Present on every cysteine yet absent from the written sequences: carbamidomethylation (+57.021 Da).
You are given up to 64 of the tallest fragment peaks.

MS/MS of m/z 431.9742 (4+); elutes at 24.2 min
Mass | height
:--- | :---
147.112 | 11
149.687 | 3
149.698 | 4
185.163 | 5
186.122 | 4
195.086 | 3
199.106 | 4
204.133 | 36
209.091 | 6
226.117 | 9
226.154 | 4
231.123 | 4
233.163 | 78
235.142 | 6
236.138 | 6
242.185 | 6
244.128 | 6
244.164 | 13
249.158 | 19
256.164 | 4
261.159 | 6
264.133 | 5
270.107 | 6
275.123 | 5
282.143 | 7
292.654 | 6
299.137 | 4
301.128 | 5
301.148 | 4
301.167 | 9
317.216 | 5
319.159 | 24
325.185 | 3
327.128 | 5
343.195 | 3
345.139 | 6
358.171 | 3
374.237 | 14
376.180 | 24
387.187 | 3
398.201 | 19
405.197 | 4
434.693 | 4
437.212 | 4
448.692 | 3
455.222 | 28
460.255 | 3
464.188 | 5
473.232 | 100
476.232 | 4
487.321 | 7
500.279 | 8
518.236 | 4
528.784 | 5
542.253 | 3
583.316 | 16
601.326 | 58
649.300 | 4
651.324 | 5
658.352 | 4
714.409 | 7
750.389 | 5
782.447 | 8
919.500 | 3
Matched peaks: [(147.112, "y1+"), (317.216, "y3+"), (374.237, "y4+"), (487.321, "y5+"), (244.164, "y5++"), (782.447, "y8+"), (919.500, "y9+"), (460.255, "y9++"), (528.784, "y10++"), (244.128, "b2+"), (343.195, "b3+"), (242.185, "y2-H2O+"), (226.117, "b2-H2O+"), (325.185, "b3-H2O+"), (542.253, "b9-H2O++"), (464.188, "internal YYH")]
Rank 1: DKVYYHHTGHIGGIK [very strong, 98%]
Mods: none
Chemical formula: C79H117N23O21
Calculated mass: 1723.8794 Da
Share of listed intensity explained: 15%
Bond coverage: 9 of 14
Precursor neutral mass: 1723.868 Da
Specificity: one end was not made by the enzyme
Stretches of unproven order: D1-K2, T8-H10, G13-I14

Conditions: The proteins underwent trypsin digestion. Which instrument and fragmentation? Orbitrap Fusion Lumos and HCD.